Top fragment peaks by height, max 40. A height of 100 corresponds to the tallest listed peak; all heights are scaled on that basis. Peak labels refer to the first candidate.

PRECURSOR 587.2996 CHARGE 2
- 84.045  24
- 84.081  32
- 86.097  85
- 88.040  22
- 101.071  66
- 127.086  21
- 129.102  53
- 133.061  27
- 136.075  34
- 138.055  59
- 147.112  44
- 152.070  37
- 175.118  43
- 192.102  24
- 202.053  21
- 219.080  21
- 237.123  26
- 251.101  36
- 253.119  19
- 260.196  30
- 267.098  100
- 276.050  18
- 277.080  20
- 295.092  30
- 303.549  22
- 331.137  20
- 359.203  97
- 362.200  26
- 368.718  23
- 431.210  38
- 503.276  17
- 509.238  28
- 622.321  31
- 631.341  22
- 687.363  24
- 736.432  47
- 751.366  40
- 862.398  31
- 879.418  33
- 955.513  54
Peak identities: 147.112 is y1, 260.196 is y2, 503.276 is y4, 631.341 is y5, 955.513 is y9, 219.080 is b2, 129.102 is y1-18, 84.045 is imm. Q-17, 84.081 is imm. K-17, 86.097 is imm. L/I, 88.040 is imm. D, 101.071 is imm. Q
Likeliest peptide: AM[Oxidation]GPGIQQDIK
Match probability: 99%
Also possible: nothing close
PTMs: oxidation on M2 | Elemental formula: C49H84N14O17S | Calculated mass: 1172.5860 Da | Bond coverage: 5 of 10 | Residues whose order the peaks leave open: A1-M2, G3-I6, Q8-D9

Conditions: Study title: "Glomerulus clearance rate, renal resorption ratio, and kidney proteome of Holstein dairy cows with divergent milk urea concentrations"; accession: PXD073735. The sample is from Bos taurus. Experimental condition: strain: German Holstein; material: kidney cortex and medulla; medium: total mixed ration, 15% crude protein. The protease used was trypsin. These spectra were measured on Q Exactive HF.